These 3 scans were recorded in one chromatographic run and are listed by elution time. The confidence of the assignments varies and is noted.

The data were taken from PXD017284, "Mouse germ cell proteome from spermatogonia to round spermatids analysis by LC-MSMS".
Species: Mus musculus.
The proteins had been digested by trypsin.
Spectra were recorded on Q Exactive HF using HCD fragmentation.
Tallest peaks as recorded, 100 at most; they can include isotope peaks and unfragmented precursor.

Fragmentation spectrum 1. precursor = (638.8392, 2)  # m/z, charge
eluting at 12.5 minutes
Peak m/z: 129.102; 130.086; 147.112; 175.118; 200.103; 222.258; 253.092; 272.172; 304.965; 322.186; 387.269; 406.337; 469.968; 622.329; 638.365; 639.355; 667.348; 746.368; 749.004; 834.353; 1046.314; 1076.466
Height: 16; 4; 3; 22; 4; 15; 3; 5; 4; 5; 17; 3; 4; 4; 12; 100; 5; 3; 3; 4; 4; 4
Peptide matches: no reliable match

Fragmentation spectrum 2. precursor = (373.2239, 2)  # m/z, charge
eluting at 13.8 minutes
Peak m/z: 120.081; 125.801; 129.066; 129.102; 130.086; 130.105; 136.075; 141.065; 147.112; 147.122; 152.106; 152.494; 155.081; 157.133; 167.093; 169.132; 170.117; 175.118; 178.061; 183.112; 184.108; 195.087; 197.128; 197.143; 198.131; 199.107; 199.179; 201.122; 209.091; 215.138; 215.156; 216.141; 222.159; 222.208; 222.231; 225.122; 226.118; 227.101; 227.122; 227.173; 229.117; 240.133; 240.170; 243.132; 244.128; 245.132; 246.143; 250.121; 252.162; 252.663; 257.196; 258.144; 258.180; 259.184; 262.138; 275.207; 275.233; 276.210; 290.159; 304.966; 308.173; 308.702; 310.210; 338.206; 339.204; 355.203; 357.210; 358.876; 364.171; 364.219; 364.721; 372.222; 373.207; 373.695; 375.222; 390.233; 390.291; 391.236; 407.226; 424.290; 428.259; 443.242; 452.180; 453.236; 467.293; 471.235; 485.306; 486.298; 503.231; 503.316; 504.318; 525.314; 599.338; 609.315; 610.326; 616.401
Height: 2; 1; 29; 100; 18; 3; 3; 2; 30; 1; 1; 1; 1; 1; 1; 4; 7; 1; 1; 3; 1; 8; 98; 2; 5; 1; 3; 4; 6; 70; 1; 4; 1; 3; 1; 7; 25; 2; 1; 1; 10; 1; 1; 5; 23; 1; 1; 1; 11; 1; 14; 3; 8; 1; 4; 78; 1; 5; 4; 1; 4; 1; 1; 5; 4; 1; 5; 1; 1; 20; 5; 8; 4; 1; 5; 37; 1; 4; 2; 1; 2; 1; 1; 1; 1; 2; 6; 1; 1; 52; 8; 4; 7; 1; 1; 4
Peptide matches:
1) ELLSGVK (prob. 70%)
Peak assignments:
147.11  y1
390.23  y4
503.32  y5
252.16  y5++
616.40  y6
308.70  y6++
243.13  b2
599.34  b6
129.10  y1-H2O
130.09  y1-NH3
372.22  y4-H2O
485.31  y5-H2O
225.12  b2-H2O
338.21  b3-H2O
215.14  a2
364.22  p-H2O++
226.12  int SGV-H2O
240.13  int LSG-H2O
244.13  int SGV
258.14  int LSG
357.21  int LSGV
130.11  y1-H2O 13C
216.14  a2 13C
227.12  int SGV-H2O 13C
245.13  int SGV 13C
252.66  y5++ 13C
364.72  p-H2O++ 13C
391.24  y4 13C
504.32  y5 13C

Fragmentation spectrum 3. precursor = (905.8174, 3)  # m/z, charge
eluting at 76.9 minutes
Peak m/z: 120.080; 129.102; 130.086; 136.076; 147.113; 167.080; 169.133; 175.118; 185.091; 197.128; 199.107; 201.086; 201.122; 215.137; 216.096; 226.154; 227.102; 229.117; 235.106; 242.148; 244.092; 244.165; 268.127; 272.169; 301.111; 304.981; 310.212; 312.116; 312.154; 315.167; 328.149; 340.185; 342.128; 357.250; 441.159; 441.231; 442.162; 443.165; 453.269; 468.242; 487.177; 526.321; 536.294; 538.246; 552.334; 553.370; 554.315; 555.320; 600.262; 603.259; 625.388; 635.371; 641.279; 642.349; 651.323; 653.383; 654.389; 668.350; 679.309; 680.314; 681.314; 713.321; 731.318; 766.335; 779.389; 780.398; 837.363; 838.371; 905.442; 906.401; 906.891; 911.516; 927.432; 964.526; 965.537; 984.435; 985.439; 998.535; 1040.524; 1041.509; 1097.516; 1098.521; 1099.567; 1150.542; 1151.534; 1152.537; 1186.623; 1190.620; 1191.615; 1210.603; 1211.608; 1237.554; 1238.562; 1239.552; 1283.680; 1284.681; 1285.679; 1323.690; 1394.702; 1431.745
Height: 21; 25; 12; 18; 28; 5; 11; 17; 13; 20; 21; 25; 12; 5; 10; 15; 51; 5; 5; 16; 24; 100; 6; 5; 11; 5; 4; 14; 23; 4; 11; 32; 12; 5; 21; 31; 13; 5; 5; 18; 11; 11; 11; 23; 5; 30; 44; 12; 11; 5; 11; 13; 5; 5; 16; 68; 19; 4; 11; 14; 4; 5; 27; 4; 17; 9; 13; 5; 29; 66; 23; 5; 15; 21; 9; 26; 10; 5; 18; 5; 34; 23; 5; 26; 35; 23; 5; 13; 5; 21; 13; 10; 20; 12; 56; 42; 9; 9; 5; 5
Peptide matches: no reliable match